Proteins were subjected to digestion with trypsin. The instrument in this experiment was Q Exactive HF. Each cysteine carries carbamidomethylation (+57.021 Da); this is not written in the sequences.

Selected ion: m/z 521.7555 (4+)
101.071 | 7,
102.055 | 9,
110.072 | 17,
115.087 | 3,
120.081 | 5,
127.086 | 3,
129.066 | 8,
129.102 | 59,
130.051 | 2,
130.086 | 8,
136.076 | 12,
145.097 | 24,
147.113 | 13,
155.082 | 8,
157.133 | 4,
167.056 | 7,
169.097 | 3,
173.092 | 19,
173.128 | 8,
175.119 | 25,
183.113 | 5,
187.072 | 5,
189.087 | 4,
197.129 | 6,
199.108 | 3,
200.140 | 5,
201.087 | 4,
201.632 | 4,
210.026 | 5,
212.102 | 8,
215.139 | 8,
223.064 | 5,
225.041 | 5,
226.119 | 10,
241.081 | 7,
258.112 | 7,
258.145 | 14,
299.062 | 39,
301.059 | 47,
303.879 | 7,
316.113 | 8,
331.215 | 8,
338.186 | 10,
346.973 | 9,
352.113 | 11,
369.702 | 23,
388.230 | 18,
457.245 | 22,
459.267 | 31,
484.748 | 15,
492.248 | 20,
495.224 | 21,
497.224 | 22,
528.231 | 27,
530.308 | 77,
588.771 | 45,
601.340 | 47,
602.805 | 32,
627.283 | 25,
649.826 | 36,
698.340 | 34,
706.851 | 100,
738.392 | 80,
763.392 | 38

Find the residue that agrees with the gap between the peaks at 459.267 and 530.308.
They sit 71.041 apart, and that matches alanine (A) (residue mass 71.037).

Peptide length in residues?
Residues: 20.

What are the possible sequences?
TAEQEINDSKTEHAAAAAAR (confidence 99%)

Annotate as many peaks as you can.
y(1) 175.119, y(4) 388.230, y(5) 459.267, y(6) 530.308, y(7) 601.340, y(8) 738.392, y(8)^2 369.702, y(10)^2 484.748, y(13)^2 649.826, y(14)^2 706.851, y(15)^2 763.392, b(2) 173.092, b(13)^3 495.224, y(14)-17^2 698.340, b(2)-18 155.082, a(2) 145.097, int. AE 201.087, imm Q 101.071, imm E 102.055, imm H 110.072

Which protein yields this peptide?
Uncharacterized protein (PPAR00522_LOCUS21231, A0A7S0YSV0, Polytomella parva), residues 211 to 230.

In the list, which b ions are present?
b2 and b13.

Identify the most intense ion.
At m/z 706.851: y(14)^2, corresponding to the last 14 residues (NDSKTEHAAAAAAR), charge 2+.